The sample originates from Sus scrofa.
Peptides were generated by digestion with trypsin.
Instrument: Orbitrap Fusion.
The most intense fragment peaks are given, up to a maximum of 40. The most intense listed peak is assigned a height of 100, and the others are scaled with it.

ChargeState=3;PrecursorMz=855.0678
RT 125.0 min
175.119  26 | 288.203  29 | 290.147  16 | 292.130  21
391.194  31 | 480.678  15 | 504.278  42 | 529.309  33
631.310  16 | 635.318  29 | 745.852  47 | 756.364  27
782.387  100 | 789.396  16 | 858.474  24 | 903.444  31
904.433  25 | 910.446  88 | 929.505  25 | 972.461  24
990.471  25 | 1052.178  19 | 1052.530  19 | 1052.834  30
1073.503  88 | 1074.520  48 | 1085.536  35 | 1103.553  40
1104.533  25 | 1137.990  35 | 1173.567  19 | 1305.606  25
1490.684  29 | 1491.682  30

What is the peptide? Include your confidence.
* [Gln->pyro-Glu]-QEAPPHIFSISDNAYQFMLTDR	99%

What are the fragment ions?
782.387,y6
1073.503,y8
910.446,y7
745.852,b14++
504.278,y4
1103.553,b10
1085.536,b10-H2O
903.444,b8
391.194,y3
1491.682,b14 M+1
1490.684,b14
635.318,y5
756.364,b7
175.119,y1
990.471,b9
904.433,y15++
1305.606,b12
972.461,b9-H2O
292.130,internal YQ
1173.567,b11-NH3
290.147,y2

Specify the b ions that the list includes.
b7, b8, b9, b10, b12 and b14.

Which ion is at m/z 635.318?
Identity of m/z 635.318: y5 - the last 5 residues (MLTDR), charge 1+.